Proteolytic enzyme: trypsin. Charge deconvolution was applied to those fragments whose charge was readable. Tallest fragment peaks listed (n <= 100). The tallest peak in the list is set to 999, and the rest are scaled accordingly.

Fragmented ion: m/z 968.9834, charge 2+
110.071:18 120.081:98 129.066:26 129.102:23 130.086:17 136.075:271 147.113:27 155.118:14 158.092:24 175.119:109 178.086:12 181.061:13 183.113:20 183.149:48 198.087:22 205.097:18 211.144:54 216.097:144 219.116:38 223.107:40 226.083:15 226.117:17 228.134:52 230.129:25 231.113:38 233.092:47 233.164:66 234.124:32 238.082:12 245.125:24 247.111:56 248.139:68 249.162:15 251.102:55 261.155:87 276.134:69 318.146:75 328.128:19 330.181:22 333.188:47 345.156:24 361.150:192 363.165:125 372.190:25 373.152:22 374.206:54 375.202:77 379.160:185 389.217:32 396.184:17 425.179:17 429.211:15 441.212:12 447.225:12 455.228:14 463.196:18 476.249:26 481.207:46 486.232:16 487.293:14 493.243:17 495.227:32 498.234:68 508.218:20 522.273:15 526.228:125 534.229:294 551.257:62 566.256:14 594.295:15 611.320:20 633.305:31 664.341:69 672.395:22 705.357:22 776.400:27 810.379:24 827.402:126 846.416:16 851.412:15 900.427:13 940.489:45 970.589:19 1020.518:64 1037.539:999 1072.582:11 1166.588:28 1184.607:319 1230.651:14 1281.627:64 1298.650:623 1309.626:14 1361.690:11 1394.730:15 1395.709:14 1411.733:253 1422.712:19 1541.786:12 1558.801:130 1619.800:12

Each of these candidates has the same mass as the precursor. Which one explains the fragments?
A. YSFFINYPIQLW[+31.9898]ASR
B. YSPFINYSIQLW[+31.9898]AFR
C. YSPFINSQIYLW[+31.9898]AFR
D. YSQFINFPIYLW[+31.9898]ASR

D
For the b and y ions, the match counts are 5 for A, 3 for B, 3 for C and 15 for D.

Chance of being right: 90%
Assignments: immonium F = 120.081 | immonium Y = 136.075 | y1-NH3+ = 158.092 | y1+ = 175.119 | internal-PI-CO = 183.149 | internal-SQ-H2O = 198.087 | internal-PI = 211.144 | internal-SQ = 216.097 | a2+ = 223.107 | internal-IN = 228.134 | b2-H2O+ = 233.092 | y2-NH3+ = 245.125 | internal-QF-CO = 248.139 | b2+ = 251.102 | internal-QF = 276.134 | y3+ = 333.188 | internal-SQF-H2O = 345.156 | b3-H2O+ = 361.150 | internal-SQF = 363.165 | internal-PIY = 374.206 | internal-FIN = 375.202 | b3+ = 379.160 | internal-QFI = 389.217 | internal-SQFI = 476.249 | internal-PIYL = 487.293 | a4+ = 498.234 | b4-H2O+ = 508.218 | internal-FINF = 522.273 | b4+ = 526.228 | y4-NH3+ = 534.229 | y4+ = 551.257 | internal-YLW[+31.9898]A = 566.256 | y5+ = 664.341 | internal-PIYLW[+31.9898] = 705.357 | internal-PIYLW[+31.9898]A = 776.400 | y6-NH3+ = 810.379 | y6+ = 827.402 | b7+ = 900.427 | y7+ = 940.489 | y8-NH3+ = 1020.518 | y8+ = 1037.539 | y9-H2O+ = 1166.588 | y9+ = 1184.607 | y10-NH3+ = 1281.627 | y10+ = 1298.650 | y11+ = 1411.733 | y12-NH3+ = 1541.786 | y12+ = 1558.801